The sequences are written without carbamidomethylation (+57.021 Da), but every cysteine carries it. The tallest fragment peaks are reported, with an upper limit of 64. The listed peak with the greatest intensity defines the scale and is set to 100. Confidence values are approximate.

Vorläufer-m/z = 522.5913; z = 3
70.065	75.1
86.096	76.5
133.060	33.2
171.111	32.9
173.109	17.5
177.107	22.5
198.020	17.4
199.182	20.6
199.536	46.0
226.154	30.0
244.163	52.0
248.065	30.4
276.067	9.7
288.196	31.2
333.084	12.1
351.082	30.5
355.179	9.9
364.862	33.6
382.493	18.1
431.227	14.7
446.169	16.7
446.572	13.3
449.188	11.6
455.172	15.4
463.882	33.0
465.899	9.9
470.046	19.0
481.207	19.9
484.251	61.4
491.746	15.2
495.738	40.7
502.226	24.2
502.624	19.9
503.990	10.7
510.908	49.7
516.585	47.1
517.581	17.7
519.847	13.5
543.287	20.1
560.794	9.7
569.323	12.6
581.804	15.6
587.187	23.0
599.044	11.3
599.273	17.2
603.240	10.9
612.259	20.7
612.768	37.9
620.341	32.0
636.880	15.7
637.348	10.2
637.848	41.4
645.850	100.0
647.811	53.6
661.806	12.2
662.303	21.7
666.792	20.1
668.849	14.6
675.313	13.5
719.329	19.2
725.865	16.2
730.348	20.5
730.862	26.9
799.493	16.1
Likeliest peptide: no peptide assigned
Precursor neutral mass: 1564.752 Da

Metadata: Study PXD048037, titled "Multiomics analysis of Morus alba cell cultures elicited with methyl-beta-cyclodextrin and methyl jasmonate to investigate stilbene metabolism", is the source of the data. The sample comes from Morus alba. Morus alba cell suspension cultures were elicited with methyl-beta-cyclodextrin plus methyl jasmonate to study stilbene biosynthesis. Elicited and control cultures were sampled over a time course, and label-free proteomics was run at 24, 48 and 72 hours alongside RNA-seq used to reannotate the genome. Sample details: material: suspension culture cells; extract: total protein, phenol extraction, tryptic digest; time: 48 h. Digestion: trypsin. Fragmentation was carried out by CID, with 6550 iFunnel Q-TOF LC/MS as the instrument.